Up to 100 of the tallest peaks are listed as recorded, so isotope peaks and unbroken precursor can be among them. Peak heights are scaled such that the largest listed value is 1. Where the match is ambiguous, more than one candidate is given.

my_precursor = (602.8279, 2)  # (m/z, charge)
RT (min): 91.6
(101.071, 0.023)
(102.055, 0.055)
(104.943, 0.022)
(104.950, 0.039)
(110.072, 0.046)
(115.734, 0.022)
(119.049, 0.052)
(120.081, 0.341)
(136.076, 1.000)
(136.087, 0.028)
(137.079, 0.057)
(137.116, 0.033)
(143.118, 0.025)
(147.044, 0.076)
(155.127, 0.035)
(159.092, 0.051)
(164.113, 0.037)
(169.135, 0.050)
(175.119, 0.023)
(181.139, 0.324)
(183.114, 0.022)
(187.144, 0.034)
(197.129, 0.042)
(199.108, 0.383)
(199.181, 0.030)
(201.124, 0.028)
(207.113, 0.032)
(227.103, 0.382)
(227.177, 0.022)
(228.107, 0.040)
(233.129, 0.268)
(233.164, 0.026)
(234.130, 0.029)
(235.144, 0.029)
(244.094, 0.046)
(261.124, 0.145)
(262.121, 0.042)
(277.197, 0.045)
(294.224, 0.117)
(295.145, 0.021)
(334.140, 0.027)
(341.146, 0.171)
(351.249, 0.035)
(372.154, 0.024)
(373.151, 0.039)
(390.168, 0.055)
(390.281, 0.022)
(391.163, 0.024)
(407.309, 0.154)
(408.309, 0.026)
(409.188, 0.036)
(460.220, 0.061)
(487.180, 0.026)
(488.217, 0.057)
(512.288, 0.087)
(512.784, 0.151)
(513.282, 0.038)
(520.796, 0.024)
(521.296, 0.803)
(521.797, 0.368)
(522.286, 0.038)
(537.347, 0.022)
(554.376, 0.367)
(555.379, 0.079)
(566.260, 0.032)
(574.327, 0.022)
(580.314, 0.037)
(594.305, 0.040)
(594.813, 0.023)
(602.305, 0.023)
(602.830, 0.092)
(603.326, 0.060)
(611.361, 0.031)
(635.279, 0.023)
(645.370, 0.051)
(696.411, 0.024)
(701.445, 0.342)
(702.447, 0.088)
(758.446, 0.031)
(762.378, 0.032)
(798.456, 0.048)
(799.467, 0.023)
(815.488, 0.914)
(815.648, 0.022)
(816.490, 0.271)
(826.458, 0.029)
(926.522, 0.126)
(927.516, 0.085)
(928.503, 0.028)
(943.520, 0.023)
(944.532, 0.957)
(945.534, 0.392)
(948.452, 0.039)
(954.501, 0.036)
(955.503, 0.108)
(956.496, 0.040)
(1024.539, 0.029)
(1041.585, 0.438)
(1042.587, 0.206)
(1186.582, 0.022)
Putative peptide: YPENFFLLR[+6.0201]
Confidence: 99%
Molecular formula: C53[13C]6H83N13O14
Calculated mass: 1203.6384 Da
Precursor mass error: +2.4 ppm
Bond coverage: 8 of 8
Peak labels: 102.055 is immonium E; 120.081 is immonium F; 136.076 is immonium Y; 137.079 is immonium Y isotope; 164.113 is y1-NH3; 181.139 is y1; 199.108 is int PE-CO; 199.181 is int LL-CO; 227.103 is int PE; 227.177 is int LL; 228.107 is int PE isotope; 233.129 is a2; 234.130 is a2 isotope; 244.094 is int EN; 261.124 is b2; 262.121 is int NF; 277.197 is y2-NH3; 294.224 is y2; 295.145 is int FF; 341.146 is int PEN; 372.154 is b3-H2O; 373.151 is int ENF-H2O; 390.168 is b3; 390.281 is y3-NH3; 391.163 is int ENF; 407.309 is y3; 408.309 is y3 isotope; 409.188 is int NFF; 487.180 is b4-NH3; 488.217 is int PENF; 512.288 is y8-H2O 2+; 512.784 is y8-NH3 2+; 513.282 is y8-NH3 2+ isotope; 521.296 is y8 2+; 521.797 is y8 2+ isotope; 537.347 is y4-NH3; 554.376 is y4; 555.379 is y4 isotope; 602.830 is parent 2+; 635.279 is int PENFF; 701.445 is y5; 702.447 is y5 isotope; 798.456 is y6-NH3; 815.488 is y6; 816.490 is y6 isotope; 926.522 is y7-H2O; 944.532 is y7; 945.534 is y7 isotope; 1041.585 is y8; 1042.587 is y8 isotope

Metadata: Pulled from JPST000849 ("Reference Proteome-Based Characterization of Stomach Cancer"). Derived from Homo sapiens. Experimental condition: strain: SNU-1; material: cells; health: stomach cancer; fraction: fraction 7. Protease for the digest: trypsin. Instrument: Q Exactive; fragmentation: HCD.